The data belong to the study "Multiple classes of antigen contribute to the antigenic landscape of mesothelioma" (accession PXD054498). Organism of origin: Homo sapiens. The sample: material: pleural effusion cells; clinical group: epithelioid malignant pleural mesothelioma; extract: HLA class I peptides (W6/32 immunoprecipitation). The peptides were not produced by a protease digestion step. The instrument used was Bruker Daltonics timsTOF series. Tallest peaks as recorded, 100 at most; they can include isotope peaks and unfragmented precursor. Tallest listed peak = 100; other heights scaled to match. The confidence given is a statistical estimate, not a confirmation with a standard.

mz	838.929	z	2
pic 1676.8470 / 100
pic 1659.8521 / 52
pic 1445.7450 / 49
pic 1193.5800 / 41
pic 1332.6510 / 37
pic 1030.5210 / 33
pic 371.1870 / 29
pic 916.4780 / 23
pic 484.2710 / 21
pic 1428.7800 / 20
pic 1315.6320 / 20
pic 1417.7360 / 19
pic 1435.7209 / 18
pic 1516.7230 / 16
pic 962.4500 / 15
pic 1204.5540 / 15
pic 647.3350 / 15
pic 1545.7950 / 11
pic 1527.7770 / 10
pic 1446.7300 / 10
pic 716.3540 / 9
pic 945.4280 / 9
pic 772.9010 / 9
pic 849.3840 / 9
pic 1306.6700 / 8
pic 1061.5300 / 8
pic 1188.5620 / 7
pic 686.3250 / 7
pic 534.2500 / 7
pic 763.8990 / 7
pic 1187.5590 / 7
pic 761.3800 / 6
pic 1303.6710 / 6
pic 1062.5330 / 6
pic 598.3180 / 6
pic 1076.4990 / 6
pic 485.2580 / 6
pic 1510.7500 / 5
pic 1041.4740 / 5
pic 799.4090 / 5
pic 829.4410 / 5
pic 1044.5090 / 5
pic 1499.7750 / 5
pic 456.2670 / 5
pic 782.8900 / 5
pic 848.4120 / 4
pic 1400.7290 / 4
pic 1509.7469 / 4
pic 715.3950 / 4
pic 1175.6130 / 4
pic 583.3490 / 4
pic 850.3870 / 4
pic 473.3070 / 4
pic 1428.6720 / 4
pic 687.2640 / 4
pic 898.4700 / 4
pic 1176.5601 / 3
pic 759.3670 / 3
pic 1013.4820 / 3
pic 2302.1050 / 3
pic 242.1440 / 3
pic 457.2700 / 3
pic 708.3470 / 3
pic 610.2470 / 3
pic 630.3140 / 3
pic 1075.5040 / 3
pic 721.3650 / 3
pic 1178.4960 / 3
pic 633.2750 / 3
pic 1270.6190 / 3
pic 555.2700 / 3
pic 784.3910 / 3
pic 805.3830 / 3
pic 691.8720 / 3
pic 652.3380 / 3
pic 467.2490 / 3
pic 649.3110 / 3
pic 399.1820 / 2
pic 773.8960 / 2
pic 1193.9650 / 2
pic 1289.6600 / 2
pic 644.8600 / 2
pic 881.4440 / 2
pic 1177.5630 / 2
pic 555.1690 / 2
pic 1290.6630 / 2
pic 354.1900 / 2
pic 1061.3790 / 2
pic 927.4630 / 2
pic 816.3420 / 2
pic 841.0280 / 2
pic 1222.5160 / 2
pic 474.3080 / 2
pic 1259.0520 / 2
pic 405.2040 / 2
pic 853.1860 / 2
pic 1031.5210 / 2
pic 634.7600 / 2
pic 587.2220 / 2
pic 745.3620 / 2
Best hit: LQEIYNSNNQKIVN
Chance of being right: 99%
Mods: none | Molecular formula: C72H117N21O25 | Calculated mass: 1675.8529 Da | Explained intensity: 65% | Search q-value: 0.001 | Source protein: Fibrinogen gamma chain (FGG, P02679) | Protein's organism: Homo sapiens | Neutral mass: 1675.843 Da | Order not fixed by the main ion series: L1-Q2
Fragment matches: 242.14 -> b2; 371.19 -> b3; 456.27 -> y4-NH3; 467.25 -> b4-NH3; 473.31 -> y4; 474.31 -> y4 isotope; 484.27 -> b4; 534.25 -> int. QEIY; 630.31 -> b5-NH3; 647.34 -> b5; 715.40 -> y6; 761.38 -> b6; 763.90 -> b13-H2O++; 772.90 -> b13++; 829.44 -> y7; 848.41 -> b7; 898.47 -> y8-H2O; 916.48 -> y8; 945.43 -> b8-NH3; 962.45 -> b8; 1013.48 -> y9-NH3; 1030.52 -> y9; 1031.52 -> y9 isotope; 1076.50 -> b9; 1176.56 -> y10-NH3; 1177.56 -> y10-NH3 isotope; 1193.58 -> y10; 1204.55 -> b10; 1289.66 -> y11-NH3; 1290.66 -> y11-NH3 isotope; 1306.67 -> y11; 1315.63 -> b11-NH3; 1332.65 -> b11; 1417.74 -> a12; 1428.67 -> b12-NH3; 1435.72 -> y12; 1445.75 -> b12; 1446.73 -> b12 isotope; 1527.78 -> b13-NH3; 1676.85 -> p